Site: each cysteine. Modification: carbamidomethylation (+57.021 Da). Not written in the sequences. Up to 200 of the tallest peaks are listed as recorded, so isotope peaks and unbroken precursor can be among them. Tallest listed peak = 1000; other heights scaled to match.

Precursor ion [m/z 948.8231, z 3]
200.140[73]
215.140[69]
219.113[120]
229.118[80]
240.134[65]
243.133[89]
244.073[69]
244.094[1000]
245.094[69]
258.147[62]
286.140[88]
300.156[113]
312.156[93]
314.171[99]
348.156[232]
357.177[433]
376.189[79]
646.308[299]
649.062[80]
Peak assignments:
| m/z | ion |
|---|---|
| 215.140 | int(LT) |
| 229.118 | int(DI) |
| 243.133 | int(LE) |
| 244.094 | b2 |
| 245.094 | b2 isotope |
| 357.177 | b3 |
Best match: QDILQDVRAGLQDSLDNGLTLEQFR
ID confidence: 60%
Other contenders: another sequence or form (40%)

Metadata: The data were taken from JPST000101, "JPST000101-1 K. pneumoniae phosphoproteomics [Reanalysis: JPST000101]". Sample source (organism): Klebsiella pneumoniae. The sample: extract: phosphopeptide enrichment. The sample was digested using trypsin. Run on TripleTOF 5600.